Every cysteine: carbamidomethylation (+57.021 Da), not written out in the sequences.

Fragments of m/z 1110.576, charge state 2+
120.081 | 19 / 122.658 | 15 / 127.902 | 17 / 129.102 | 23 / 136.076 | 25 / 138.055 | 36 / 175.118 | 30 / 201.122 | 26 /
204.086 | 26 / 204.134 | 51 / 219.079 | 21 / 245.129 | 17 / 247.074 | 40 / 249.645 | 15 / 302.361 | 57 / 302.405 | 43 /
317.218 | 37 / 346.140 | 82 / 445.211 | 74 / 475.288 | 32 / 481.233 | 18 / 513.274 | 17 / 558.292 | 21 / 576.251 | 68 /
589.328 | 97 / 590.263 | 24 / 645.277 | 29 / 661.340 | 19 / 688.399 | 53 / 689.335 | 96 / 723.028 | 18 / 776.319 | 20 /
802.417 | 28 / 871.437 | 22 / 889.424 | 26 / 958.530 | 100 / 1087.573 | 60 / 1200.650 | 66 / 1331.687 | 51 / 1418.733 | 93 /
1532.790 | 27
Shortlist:
#1 DMVVMLLSMLEGNVVNGTIGK - 99%
Formula: C95H166N24O30S3 | Calculated mass: 2219.1364 Da | Bonds covered: 15 of 20 | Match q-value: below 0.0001 | Observed mass: 2219.137 Da | Order not shown by the fragments: D1-M2, G12-V14, G17-T18, G20-K21
Ions assigned: y1-H2O at 129.102, int. LS at 201.122, y2 at 204.134, a2 at 219.079, int. ML at 245.129, b2 at 247.074, y3 at 317.218, b3 at 346.140, b4 at 445.211, y5 at 475.288, b5 at 576.251, y6 at 589.328, a6 at 661.340, y7 at 688.399, b6 at 689.335, b7 at 802.417, b8-H2O at 871.437, y10 at 958.530, y11 at 1087.573, y12 at 1200.650, y13 at 1331.687, y14 at 1418.733

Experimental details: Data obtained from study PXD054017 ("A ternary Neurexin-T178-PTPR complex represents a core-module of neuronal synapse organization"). The study covers Mus musculus and Rattus norvegicus. Sample conditions: material: brain membrane fraction; treatment: none (input membranes); method: Q Exactive HF-X, HCD top25. Proteins were cut into peptides with trypsin. Fragmentation | HCD.